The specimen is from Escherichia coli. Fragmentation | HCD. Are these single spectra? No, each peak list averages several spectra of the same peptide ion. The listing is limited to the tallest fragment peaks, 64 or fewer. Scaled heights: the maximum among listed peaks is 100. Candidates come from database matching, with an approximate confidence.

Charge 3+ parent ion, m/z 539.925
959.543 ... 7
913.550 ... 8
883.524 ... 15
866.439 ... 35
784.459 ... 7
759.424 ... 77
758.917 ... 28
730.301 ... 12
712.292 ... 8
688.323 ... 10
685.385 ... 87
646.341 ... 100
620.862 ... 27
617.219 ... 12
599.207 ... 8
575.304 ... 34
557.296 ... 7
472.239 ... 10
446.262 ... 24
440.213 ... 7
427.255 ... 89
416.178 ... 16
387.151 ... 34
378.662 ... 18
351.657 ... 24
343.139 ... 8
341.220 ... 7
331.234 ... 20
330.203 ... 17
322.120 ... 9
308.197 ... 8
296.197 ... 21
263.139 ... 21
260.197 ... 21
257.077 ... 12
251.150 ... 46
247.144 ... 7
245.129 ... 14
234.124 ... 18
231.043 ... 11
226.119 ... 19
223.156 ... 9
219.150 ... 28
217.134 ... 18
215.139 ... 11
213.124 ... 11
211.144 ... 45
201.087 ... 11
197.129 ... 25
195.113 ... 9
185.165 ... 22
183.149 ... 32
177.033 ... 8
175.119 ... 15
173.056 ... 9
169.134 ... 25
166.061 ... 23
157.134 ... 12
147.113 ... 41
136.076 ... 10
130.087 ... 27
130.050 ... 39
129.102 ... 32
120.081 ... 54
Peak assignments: 147.113 = y1; 260.197 = y2; 331.234 = y3; 446.262 = y4; 575.304 = y5; 646.341 = y6; 759.424 = y7; 959.543 = y9; 251.150 = b2; 129.102 = y1-H2O; 130.087 = y1-NH3; 557.296 = y5-H2O; 223.156 = a2; 387.151 = int(AEDA); 427.255 = int(ILAE)
Sequence: IHC[+305.0682]SILAEDAIK (prob. 99%)
Mods: glutathionylation on C3 | Molecular formula: C67H112N18O24S2 | Matched intensity: 38% | Organism: Escherichia coli